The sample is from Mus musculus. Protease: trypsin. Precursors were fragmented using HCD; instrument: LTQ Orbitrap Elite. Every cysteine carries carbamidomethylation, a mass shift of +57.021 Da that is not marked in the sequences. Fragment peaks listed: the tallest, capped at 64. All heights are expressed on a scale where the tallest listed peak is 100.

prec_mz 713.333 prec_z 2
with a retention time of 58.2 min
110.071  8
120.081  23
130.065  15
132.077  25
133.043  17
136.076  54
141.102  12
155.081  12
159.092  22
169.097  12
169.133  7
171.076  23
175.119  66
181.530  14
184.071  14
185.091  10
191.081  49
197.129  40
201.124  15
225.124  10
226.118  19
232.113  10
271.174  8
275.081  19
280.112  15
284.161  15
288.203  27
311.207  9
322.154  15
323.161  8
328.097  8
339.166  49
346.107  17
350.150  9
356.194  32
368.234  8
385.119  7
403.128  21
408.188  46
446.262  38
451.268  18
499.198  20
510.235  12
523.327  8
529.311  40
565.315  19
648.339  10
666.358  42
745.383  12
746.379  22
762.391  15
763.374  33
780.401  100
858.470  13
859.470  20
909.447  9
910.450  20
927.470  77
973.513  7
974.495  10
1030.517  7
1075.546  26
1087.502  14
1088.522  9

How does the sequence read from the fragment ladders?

The precursor appears at m/z 713.333 with charge 2+; its neutral mass is 1424.651 Da.

The y series is read from the C-terminus and starts from water plus a proton (19.018):
y1 175.119: +156.101 = R
y2 288.203: +113.084 = L/I
y3 451.268: +163.065 = Y
y4 565.315: +114.047 = N
y5 666.358: +101.043 = T
y6 780.401: +114.043 = N
y7 927.470: +147.069 = F
y8 1087.502: +160.032 = C(+57.02)
The last y ion falls 338.16 short of MH+, which corresponds to an unassigned stretch

The b series goes from the N-terminus, and its starting value is a proton (1.007):
b? 225.124: +224.117 = an unassigned stretch
b? 339.166: +114.042 = N
b? 499.198: +160.032 = C(+57.02)

Reading, N- to C-terminus: {224.117}NCFNTNYLR (unresolved stretches are given as masses). Any L could be I.

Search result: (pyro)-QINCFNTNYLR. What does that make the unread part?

224.117: (pyro)-QI, 224.116 by calculation
Calculated mass 1424.651 Da; observed 1424.651 Da.

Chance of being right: 0.99
Assigned peaks: {"y(1)": 175.12, "y(2)": 288.20, "y(3)": 451.27, "y(4)": 565.32, "y(5)": 666.36, "y(6)": 780.40, "y(7)": 927.47, "y(8)": 1087.50, "b(2)": 225.12, "b(3)": 339.17, "b(4)": 499.20, "y(2)-NH3": 271.17, "y(6)-H2O": 762.39, "y(6)-NH3": 763.37, "y(7)-NH3": 910.45, "a(2)": 197.13, "int NC": 275.08, "F immonium": 120.08, "C(cam) immonium": 133.04, "Y immonium": 136.08}